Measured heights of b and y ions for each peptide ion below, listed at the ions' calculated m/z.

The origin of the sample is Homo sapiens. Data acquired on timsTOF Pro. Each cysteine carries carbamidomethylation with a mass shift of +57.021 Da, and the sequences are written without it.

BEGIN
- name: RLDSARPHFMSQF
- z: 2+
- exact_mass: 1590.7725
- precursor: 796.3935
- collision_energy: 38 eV
Ion at 294.145, int. 221 "y_2"
Ion at 385.219, int. 999 "b_3"
Ion at 472.251, int. 125 "b_4"
Ion at 512.217, int. 413 "y_4"
Ion at 543.289, int. 202 "b_5"
Ion at 699.390, int. 403 "b_6"
Ion at 796.345, int. 778 "y_6"
Ion at 796.442, int. 240 "b_7"
Ion at 893.397, int. 624 "y_7"
Ion at 933.501, int. 202 "b_8"
Ion at 1207.568, int. 106 "y_10"
Ion at 1322.595, int. 106 "y_11"
END

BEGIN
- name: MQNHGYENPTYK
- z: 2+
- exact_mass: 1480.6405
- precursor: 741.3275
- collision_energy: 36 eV
Ion at 260.106, int. 448 "b_2"
Ion at 310.176, int. 999 "y_2"
Ion at 374.149, int. 254 "b_3"
Ion at 411.224, int. 799 "y_3"
Ion at 508.277, int. 672 "y_4"
Ion at 511.208, int. 672 "b_4"
Ion at 568.230, int. 424 "b_5"
Ion at 622.320, int. 351 "y_5"
Ion at 731.293, int. 527 "b_6"
Ion at 751.362, int. 67 "y_6"
Ion at 860.336, int. 315 "b_7"
Ion at 914.425, int. 127 "y_7"
Ion at 971.447, int. 726 "y_8"
Ion at 974.378, int. 406 "b_8"
Ion at 1071.431, int. 145 "b_9"
Ion at 1108.506, int. 369 "y_9"
Ion at 1172.479, int. 381 "b_10"
Ion at 1222.549, int. 212 "y_10"
Ion at 1335.542, int. 430 "b_11"
END

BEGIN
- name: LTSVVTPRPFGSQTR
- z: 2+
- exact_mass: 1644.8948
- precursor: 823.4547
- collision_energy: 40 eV
Ion at 302.171, int. 285 "b_3"
Ion at 401.239, int. 296 "b_4"
Ion at 404.225, int. 428 "y_3"
Ion at 491.257, int. 143 "y_4"
Ion at 500.308, int. 999 "b_5"
Ion at 792.400, int. 252 "y_7"
Ion at 1146.601, int. 648 "y_10"
END

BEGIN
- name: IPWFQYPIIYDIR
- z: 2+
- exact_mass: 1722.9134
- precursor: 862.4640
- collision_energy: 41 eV
Ion at 211.144, int. 306 "b_2"
Ion at 288.203, int. 946 "y_2"
Ion at 397.223, int. 422 "b_3"
Ion at 403.230, int. 341 "y_3"
Ion at 544.292, int. 485 "b_4"
Ion at 566.293, int. 281 "y_4"
Ion at 672.350, int. 591 "b_5"
Ion at 679.377, int. 285 "y_5"
Ion at 792.461, int. 183 "y_6"
Ion at 835.414, int. 355 "b_6"
Ion at 889.514, int. 999 "y_7"
Ion at 932.466, int. 134 "b_7"
Ion at 1045.551, int. 204 "b_8"
Ion at 1052.578, int. 482 "y_8"
Ion at 1158.635, int. 127 "b_9"
Ion at 1180.636, int. 260 "y_9"
Ion at 1327.704, int. 179 "y_10"
Ion at 1436.725, int. 39 "b_11"
Ion at 1513.784, int. 211 "y_11"
END

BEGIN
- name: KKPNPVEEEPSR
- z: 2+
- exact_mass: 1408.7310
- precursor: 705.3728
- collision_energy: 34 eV
Ion at 257.197, int. 459 "b_2"
Ion at 354.250, int. 338 "b_3"
Ion at 359.204, int. 567 "y_3"
Ion at 468.293, int. 446 "b_4"
Ion at 488.246, int. 324 "y_4"
Ion at 617.289, int. 999 "y_5"
Ion at 746.332, int. 567 "y_6"
Ion at 793.457, int. 661 "b_7"
Ion at 845.400, int. 472 "y_7"
Ion at 942.453, int. 675 "y_8"
Ion at 1051.542, int. 364 "b_9"
Ion at 1056.496, int. 162 "y_9"
Ion at 1153.548, int. 661 "y_10"
END

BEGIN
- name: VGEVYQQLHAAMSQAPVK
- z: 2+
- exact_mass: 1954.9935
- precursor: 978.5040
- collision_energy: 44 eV
Ion at 286.140, int. 666 "b_3"
Ion at 343.234, int. 999 "y_3"
Ion at 385.208, int. 767 "b_4"
Ion at 414.271, int. 463 "y_4"
Ion at 548.271, int. 319 "b_5"
Ion at 629.362, int. 782 "y_6"
Ion at 760.402, int. 825 "y_7"
Ion at 804.389, int. 478 "b_7"
Ion at 831.439, int. 680 "y_8"
Ion at 902.476, int. 507 "y_9"
Ion at 917.473, int. 608 "b_8"
Ion at 1039.535, int. 478 "y_10"
Ion at 1054.532, int. 680 "b_9"
Ion at 1125.569, int. 825 "b_10"
Ion at 1152.619, int. 319 "y_11"
Ion at 1196.606, int. 825 "b_11"
Ion at 1327.646, int. 622 "b_12"
Ion at 1571.800, int. 145 "y_14"
END